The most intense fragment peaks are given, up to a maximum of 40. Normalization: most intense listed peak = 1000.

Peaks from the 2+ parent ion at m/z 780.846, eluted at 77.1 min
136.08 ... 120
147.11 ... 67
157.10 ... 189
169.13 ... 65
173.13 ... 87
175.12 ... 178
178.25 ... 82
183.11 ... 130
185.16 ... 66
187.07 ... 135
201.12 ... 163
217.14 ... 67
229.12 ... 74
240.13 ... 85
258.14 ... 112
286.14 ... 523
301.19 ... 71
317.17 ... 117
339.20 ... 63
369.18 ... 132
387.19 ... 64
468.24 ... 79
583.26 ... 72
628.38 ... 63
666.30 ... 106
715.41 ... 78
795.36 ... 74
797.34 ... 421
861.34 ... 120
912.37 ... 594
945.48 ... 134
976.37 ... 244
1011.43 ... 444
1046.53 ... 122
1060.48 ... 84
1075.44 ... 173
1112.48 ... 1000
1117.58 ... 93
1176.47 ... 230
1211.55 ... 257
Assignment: VGEVTVDMM(ox)YGGMR
Assignment confidence: 0.50
Next best: VGEVTVDM(ox)MYGGMR - 0.45
Observed mass: 1559.677 Da
Interpreted peaks (top candidate):
136.08  immonium Y
157.10  b2+
175.12  y1+
258.14  a3+
286.14  b3+
387.19  int(GEVT)
468.24  b5-H2O+
583.26  y5+
666.30  y6-CH4SO+
797.34  y7-CH4SO+
861.34  y7+
912.37  y8-CH4SO+
976.37  y8+
1011.43  y9-CH4SO+
1075.44  y9+
1112.48  y10-CH4SO+
1176.47  y10+
1211.55  y11-CH4SO+

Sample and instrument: Recorded for this sample: organism: Cuerna striata; material: spermatostyles (pooled from several males); extract: SDS-PAGE gel slice, in-gel tryptic digest; fraction: gel slice 4. Enzymatic digestion was performed using trypsin. Mass spectrometer: Orbitrap Fusion Lumos.